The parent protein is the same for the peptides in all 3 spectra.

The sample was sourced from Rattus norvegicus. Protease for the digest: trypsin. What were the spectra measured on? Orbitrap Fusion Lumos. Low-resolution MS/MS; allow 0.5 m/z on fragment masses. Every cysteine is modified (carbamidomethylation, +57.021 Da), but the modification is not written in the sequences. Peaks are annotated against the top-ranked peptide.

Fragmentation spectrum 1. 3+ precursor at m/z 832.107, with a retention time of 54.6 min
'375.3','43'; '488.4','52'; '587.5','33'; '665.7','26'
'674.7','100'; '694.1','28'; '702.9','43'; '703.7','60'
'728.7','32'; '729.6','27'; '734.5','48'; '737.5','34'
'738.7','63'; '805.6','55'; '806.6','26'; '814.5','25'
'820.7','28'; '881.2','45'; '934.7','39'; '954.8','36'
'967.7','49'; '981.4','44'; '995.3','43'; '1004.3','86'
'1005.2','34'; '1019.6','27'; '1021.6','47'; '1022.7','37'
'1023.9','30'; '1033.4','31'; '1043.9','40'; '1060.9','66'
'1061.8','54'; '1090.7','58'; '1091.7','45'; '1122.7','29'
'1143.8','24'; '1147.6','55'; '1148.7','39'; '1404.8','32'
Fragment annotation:
m/z 375.3: y3 +TVR
m/z 488.4: y4 +I
m/z 587.5: y5 +V
m/z 734.5: y6 +F
m/z 805.6: y7 +A
m/z 934.7: y8 +E
m/z 1021.6: y9 +S
m/z 1122.7: y10 +T
m/z 674.7: y12 2+ +PQ
m/z 1404.8: y13 +G
m/z 702.9: y13 2+
m/z 738.7: y14 2+ +A
m/z 1143.8: y23 2+
m/z 1019.6: b11
m/z 1090.7: b12 +A
m/z 1147.6: b13 +G
m/z 737.5: b16 2+ +PQT
m/z 881.2: b19 2+ +SEA
m/z 954.8: b20 2+ +F
m/z 1004.3: b21 2+ +V
m/z 1060.9: b22 2+ +I
m/z 665.7: y12-H2O 2+
m/z 694.1: y13-H2O 2+
m/z 806.6: y7 iso1
m/z 1022.7: y9 iso1
m/z 1091.7: b12 iso1
m/z 1148.7: b13 iso1
Peptide: AHLQGPTGASVAGPQTSEAFVITVR, secure

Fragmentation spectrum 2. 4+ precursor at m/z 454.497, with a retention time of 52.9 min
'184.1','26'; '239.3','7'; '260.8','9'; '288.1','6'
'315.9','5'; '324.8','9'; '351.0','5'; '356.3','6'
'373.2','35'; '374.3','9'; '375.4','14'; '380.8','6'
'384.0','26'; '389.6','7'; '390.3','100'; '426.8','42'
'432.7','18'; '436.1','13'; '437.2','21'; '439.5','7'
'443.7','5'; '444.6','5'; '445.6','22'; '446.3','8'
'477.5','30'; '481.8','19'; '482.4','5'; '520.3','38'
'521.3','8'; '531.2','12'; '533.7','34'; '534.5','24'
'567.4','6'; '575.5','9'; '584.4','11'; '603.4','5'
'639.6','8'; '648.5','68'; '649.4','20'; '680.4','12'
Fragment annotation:
m/z 373.2: y3 +PTR
m/z 520.3: y4 +F
m/z 260.8: y4 2+
m/z 324.8: y5 2+ +Q
m/z 375.4: y6 2+ +T
m/z 351.0: b3 +GRH
m/z 477.5: b8 2+
m/z 533.7: b9 2+ +I
m/z 584.4: b10 2+ +T
m/z 390.3: b10 3+
m/z 432.7: b11 3+ +Q
m/z 481.8: b12 3+ +F
m/z 575.5: b10-H2O 2+
m/z 648.5: y5 or b11 2+
m/z 374.3: y3 iso1
m/z 521.3: y4 iso1
Peptide: GRHDVLFQITQFPTR, secure

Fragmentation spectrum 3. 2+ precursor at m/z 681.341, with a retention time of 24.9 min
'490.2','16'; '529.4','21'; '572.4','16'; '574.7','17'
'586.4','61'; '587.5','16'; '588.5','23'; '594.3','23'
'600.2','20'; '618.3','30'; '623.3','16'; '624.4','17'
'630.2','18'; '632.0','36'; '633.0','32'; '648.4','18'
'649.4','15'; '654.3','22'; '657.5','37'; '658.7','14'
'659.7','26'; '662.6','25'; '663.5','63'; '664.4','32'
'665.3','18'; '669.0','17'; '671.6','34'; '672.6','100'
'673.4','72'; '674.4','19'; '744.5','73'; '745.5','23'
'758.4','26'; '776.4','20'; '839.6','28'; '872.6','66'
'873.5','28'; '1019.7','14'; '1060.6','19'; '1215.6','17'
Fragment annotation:
m/z 529.4: y5
m/z 586.4: y6 +G
m/z 673.4: y7 +S
m/z 744.5: y8 +A
m/z 872.6: y9 +Q
m/z 1060.6: y11 +GM
m/z 588.5: y12 2+ +D
m/z 632.0: y13 2+ +S
m/z 490.2: b5
m/z 618.3: b6 +Q
m/z 776.4: b8 +AS
m/z 1215.6: b13
m/z 600.2: b6-H2O
m/z 758.4: b8-H2O
m/z 672.6: p-H2O 2+
m/z 587.5: y6 iso1
m/z 674.4: y7 iso1
m/z 745.5: y8 iso1
m/z 873.5: y9 iso1
Peptide: VSDGMQASGPATLK, secure

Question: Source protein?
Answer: Chondroitin sulfate proteoglycan 4 (Cspg4, Q00657).